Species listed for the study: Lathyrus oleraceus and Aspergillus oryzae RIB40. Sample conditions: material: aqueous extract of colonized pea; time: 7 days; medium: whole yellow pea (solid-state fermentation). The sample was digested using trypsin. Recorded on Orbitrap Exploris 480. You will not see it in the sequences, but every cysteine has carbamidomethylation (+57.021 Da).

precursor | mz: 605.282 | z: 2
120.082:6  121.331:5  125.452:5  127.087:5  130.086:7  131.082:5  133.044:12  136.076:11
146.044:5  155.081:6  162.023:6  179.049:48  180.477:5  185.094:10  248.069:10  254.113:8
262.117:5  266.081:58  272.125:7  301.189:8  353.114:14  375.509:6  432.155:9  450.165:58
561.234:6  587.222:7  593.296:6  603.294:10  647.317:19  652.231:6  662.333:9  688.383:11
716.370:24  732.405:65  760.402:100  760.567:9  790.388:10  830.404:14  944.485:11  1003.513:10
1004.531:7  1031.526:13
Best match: YREPTIPSSC (99%)
Mods: only the fixed ones
Matched intensity: 69%
Backbone bonds with an ion: 5 of 9
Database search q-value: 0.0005
Taxon: Aspergillus oryzae
Measured neutral mass: 1208.549 Da
Termini: one end was not made by the enzyme
Order taken from the database: Y1-T5
Fragment ions:
b6	760.402
a6	732.405
y4	450.165
y2	266.081
y1	179.049
b5	647.317
y3	353.114
b9	1031.526
immonium C(cam)	133.044
b8	944.485
immonium Y	136.076
y2-H2O	248.069
PS internal	185.094
y4-H2O	432.155
PSS-H2O internal	254.113
PSS internal	272.125